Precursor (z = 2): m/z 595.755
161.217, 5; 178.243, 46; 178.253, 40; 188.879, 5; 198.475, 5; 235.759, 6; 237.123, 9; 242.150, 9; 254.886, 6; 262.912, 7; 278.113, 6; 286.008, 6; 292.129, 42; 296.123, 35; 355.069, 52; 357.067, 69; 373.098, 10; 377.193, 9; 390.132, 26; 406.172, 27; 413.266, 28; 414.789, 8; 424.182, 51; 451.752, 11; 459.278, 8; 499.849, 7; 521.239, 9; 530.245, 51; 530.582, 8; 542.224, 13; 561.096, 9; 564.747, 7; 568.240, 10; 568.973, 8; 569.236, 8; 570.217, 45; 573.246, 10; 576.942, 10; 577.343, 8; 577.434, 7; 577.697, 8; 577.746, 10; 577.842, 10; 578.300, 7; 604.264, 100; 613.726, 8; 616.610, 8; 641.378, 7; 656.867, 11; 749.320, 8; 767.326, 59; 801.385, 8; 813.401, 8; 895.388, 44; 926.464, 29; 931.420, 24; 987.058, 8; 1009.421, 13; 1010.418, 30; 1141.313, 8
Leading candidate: MEETIYQNY
Match probability: 99%
Runners-up: n/a
Mods: none | Formula: C52H75N11O19S | Calculated monoisotopic mass: 1189.4961 Da | Source protein: DNA replication licensing factor MCM2 (MCM2, P49736) | Organism: Homo sapiens
Annotation: y2 +NY at 296.12; y3 +Q at 424.18; y6 +TIY at 801.39; b3 +MEE at 390.13; b5 +TI at 604.26; b6 +Y at 767.33; b7 +Q at 895.39; b8 +N at 1009.42; y2-H2O at 278.11; y3-H2O at 406.17; y4-H2O at 569.24; y4-NH3 at 570.22; b6-H2O at 749.32

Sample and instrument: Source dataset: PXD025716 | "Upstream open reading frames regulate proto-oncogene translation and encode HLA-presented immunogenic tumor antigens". The specimen is from Homo sapiens. Note that the peptides were measured with no protease digestion. The data were collected using CID fragmentation.